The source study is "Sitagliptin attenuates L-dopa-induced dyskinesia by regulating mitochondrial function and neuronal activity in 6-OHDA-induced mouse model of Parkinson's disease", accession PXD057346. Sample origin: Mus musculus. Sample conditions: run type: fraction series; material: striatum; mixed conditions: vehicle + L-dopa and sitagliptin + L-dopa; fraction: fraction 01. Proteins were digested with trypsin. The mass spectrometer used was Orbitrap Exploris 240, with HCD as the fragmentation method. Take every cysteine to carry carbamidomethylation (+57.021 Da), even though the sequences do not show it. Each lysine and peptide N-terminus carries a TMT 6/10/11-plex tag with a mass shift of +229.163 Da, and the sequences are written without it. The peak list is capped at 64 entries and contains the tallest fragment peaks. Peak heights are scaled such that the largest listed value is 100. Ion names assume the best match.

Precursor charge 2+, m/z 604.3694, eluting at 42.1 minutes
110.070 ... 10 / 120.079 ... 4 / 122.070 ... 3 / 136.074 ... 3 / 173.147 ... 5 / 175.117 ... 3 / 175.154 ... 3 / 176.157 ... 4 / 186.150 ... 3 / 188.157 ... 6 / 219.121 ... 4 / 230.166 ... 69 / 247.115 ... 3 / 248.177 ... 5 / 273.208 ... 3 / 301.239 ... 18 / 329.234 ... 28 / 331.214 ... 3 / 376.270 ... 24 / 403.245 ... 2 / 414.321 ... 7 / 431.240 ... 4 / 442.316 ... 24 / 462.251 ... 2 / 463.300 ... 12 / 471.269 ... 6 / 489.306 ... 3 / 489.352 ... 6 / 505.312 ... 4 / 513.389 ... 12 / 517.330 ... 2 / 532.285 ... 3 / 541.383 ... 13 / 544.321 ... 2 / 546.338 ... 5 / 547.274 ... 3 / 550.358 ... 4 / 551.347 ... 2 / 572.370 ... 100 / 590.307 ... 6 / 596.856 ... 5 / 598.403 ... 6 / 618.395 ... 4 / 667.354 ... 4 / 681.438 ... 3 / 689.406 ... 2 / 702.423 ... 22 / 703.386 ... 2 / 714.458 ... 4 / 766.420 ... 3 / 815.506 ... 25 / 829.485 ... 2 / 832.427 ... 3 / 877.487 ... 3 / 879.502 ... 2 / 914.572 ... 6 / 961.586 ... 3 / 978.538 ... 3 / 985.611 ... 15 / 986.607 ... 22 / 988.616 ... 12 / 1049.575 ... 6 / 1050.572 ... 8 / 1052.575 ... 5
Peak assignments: 230.166: tag ion; 301.239: a1; 329.234: b1; 376.270: y1; 414.321: a2; 442.316: b2; 463.300: y2; 513.389: a3; 541.383: b3; 546.338: y3-CH4SO; 572.370: parent-CH4SO^2+; 598.403: b4; 667.354: y4; 681.438: b5-CH4SO; 702.423: y5-CH4SO; 766.420: y5; 815.506: y6-CH4SO; 879.502: y6
Best hit: VIVGM(ox)SK (almost certain)
Modifications: oxidation on M5 | Molecular formula: C48[13C]8H100N10[15N]2O14S | Calculated monoisotopic mass: 1206.7412 Da | Intensity explained: 64% | Bonds covered: 6 of 6 | Protein's organism: Mus musculus | Order not fixed by the main ion series: none